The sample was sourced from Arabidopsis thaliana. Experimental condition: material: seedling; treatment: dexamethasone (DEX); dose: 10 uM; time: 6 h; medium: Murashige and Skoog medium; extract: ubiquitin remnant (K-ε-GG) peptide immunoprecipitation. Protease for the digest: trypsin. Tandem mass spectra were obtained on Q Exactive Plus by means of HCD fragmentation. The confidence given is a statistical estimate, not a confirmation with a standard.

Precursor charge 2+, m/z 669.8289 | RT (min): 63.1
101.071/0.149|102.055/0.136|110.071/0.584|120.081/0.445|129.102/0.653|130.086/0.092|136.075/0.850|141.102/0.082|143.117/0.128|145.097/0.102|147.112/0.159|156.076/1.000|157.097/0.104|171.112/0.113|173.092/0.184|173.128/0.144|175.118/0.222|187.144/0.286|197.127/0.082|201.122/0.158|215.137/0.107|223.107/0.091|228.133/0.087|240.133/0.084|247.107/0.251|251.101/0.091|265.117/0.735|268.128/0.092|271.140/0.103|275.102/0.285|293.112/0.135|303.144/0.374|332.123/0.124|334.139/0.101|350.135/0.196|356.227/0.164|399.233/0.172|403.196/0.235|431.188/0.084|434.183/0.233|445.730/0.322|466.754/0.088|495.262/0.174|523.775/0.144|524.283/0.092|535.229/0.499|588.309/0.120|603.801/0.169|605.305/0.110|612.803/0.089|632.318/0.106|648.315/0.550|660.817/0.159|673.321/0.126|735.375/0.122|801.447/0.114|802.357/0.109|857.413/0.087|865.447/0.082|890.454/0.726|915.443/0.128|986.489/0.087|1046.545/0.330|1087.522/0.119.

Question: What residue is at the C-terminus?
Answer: Histidine, i.e. H.

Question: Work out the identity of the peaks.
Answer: [(156.076, "y1"), (303.144, "y2"), (434.183, "y3"), (535.229, "y4"), (648.315, "y5"), (890.454, "y6"), (445.730, "y6(2+)"), (495.262, "y7(2+)"), (1046.545, "y8"), (523.775, "y8(2+)"), (605.305, "y9(2+)"), (293.112, "b2"), (350.135, "b3"), (275.102, "b2-18"), (332.123, "b3-18"), (431.188, "b4-18"), (102.055, "a1"), (265.117, "a2"), (660.817, "precursor-18(2+)"), (129.102, "internal GV-28"), (157.097, "internal GV"), (187.144, "internal LT-28"), (197.127, "internal LT-18"), (215.137, "internal LT"), (356.227, "internal K(gg)L"), (399.233, "internal GVK(gg)"), (110.071, "imm H"), (120.081, "imm F"), (136.075, "imm Y")]

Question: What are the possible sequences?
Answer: EYGVK(gg)LTMFH
Probability correct: 99%

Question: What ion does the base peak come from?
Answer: The ion at m/z 156.076 is y1, corresponding to the last residue (H), charge 1+.

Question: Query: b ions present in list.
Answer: b2 and b3.

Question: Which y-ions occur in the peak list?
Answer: y1, y2, y3, y4, y5, y6, y7, y8 and y9.